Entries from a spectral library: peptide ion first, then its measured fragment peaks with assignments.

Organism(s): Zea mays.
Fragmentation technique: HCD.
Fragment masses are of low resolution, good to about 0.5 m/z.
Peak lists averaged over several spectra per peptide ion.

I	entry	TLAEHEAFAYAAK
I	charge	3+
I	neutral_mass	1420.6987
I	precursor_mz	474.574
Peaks
187.18/999 = a2
136.02/371 = imm. Y
129.36/323
504.54/322 = y9^2
147.19/227 = y1
870.54/178 = y8
338.23/176
218.22/168 = y2
741.46/167 = y7
587.44/161
219.20/147
267.18/138
604.56/134 = y11^2
289.25/129 = y3
320.23/114
143.16/112
185.17/110
457.34/108
274.25/104
452.34/104 = y4
215.17/102 = b2
249.15/101
467.27/101
756.46/101
188.19/99
523.38/93 = y5
183.20/93
670.46/87 = y6
130.30/86
742.48/84 = y7+i
538.34/83
871.51/82 = y8+i
702.48/79
142.21/78
175.16/78
201.16/77 = y2-17
137.09/72
559.99/68
207.18/66
685.39/65
173.12/64
919.47/63
155.10/60
235.15/60
213.21/57
556.37/54
524.35/54
290.20/54
221.12/49
169.15/48
453.30/48
138.01/48
790.36/47
200.16/46 = y2-18
588.42/46
757.46/46
157.17/46
719.40/44
418.37/44
239.22/43
564.36/41
449.26/40
417.53/39
331.20/39
P(correct): 99%

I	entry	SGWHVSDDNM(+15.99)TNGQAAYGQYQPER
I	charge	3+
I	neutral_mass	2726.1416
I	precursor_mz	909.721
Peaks
877.48/999 = y7
401.26/858 = y3
1040.63/832 = y8
1111.57/723 = y9
1182.60/656 = y10
1112.53/537 = y9+i
1041.56/529 = y8+i
878.52/470 = y7+i
692.43/397 = y5
1183.63/362 = y10+i
809.10/328 = b15^2
709.56/303 = b13^2
175.17/286 = y1
567.37/284 = b5
135.94/259
468.29/246 = b4
529.40/236 = y4
800.52/204
998.57/195 = b9
884.57/190 = b8
820.52/178 = y6
654.45/176 = b6
539.31/172
384.32/170 = y3-17
756.16/163
402.29/162 = y3+i
1145.53/157 = b10
693.41/157 = y5+i
573.33/152 = b10^2
999.48/149 = b9+i
764.53/147 = b14-18^2
901.22/146
701.06/144
512.37/143 = y4-17
1042.54/135
1184.75/135
1367.82/134 = y12
879.70/128
469.21/119
860.43/118
1368.74/118 = y12+i
159.20/117 = imm. W
615.08/110
1113.55/110
440.23/108
521.05/106 = y8^2
568.21/105 = b5+i
349.36/103
765.42/103
1082.60/100
583.35/99
885.47/98 = b8+i
769.32/98 = b7
495.01/97
810.09/97
129.30/97
818.63/96
821.51/96 = y6+i
663.51/95
743.48/93
658.25/92
624.37/92
186.04/90
694.43/90
P(correct): 99%

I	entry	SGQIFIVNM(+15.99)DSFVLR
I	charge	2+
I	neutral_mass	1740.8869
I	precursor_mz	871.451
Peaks
912.57/999
799.50/719 = y13^2
698.41/683
240.12/622
387.18/602 = y3
273.07/574 = b3
913.55/532
1025.69/500
229.14/387
800.45/376
1032.58/356
1218.61/349
1096.49/341 = y9
439.19/320
1154.66/310
997.48/300 = y8
1026.63/295
699.43/290
1097.57/273 = y9+i
621.40/271 = y5
482.27/261
326.14/259
653.32/248
500.22/241
1292.71/237
369.14/233 = b4-17
933.50/227
540.21/225
1219.61/213
386.16/213 = b4
998.50/210 = y8+i
1293.65/209
1155.68/202
1209.61/201 = y10
215.04/200
1033.56/198
1356.70/196 = y11
201.19/193
1145.61/192
1357.63/191 = y11+i
533.28/183 = b5
175.15/182 = y1
187.15/178
243.17/173
183.15/172
261.14/168
502.29/168
342.12/163
1146.57/163
914.58/162
359.09/161
1210.65/160 = y10+i
1428.78/159
373.22/158
713.40/158
341.11/156
427.21/156
197.13/155
488.19/154
472.28/153
147.19/149
455.25/144
129.19/141
120.15/138 = imm. F
P(correct): 99%

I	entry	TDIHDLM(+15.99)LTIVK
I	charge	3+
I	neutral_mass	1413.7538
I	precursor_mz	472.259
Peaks
129.29/999
147.15/776 = y1
246.24/712 = y2
366.21/534
130.11/481
460.33/477 = y4
582.33/456 = b5
511.51/455
543.49/453 = y9^2
171.11/383
253.04/369
695.40/340 = b6
573.48/331 = y5
189.14/322 = a2
310.24/316
187.21/313
251.16/306
884.64/279
215.23/267
948.69/260 = y8
359.36/259 = y3
201.15/257
564.31/247 = b5-18
677.37/246 = b6-18
348.25/240 = b6^2
217.07/223 = b2
534.43/216
166.13/207
626.34/201
478.57/197 = b8^2
842.47/183 = b7
428.77/171
334.08/166
625.37/164
185.14/161
487.86/158
657.46/153 = y11^2
481.28/150
656.53/150
228.20/149 = y2-18
824.51/147
667.51/146
291.74/144 = b5^2
145.05/139
449.34/138
937.60/138
402.34/129
822.58/122
696.35/119 = b6+i
594.43/119
600.00/118 = y10^2
442.74/117
397.47/116
223.17/116
463.22/115
375.43/115
394.27/113
197.09/112
741.43/111
555.28/111
376.25/109
234.21/107 = b4^2
678.41/106 = b6-18+i
502.45/104
P(correct): 99%